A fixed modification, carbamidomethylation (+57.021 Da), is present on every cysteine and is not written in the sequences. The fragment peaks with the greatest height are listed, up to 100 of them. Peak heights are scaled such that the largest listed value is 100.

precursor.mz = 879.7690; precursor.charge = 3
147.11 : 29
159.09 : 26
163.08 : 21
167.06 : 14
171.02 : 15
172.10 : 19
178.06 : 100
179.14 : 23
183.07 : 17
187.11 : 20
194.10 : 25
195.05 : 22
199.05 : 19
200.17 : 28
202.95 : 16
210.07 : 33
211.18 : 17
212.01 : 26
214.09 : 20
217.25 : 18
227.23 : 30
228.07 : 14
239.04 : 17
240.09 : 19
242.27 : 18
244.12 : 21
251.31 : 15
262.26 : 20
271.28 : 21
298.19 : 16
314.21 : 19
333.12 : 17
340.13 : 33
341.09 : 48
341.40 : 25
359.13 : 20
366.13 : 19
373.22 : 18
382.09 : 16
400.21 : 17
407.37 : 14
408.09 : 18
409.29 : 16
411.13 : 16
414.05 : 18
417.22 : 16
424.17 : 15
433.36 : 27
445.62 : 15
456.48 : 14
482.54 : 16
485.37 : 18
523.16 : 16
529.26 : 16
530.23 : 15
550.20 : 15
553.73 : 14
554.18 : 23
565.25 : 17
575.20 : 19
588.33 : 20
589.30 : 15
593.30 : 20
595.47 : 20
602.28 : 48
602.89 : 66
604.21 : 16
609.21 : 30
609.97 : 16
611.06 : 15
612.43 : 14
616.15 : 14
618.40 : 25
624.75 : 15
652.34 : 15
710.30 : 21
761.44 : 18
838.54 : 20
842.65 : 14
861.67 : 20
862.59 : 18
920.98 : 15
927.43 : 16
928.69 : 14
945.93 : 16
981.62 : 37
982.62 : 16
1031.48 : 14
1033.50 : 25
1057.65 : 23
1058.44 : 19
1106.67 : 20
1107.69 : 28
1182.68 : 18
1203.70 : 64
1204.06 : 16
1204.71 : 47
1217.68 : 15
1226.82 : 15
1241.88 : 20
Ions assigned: no assignments
Top candidate: unassigned
Neutral mass: 2636.285 Da

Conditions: Protein cleavage by trypsin. Fragmentation used: HCD. Fragments were measured at unit resolution, so match them within 0.5 m/z.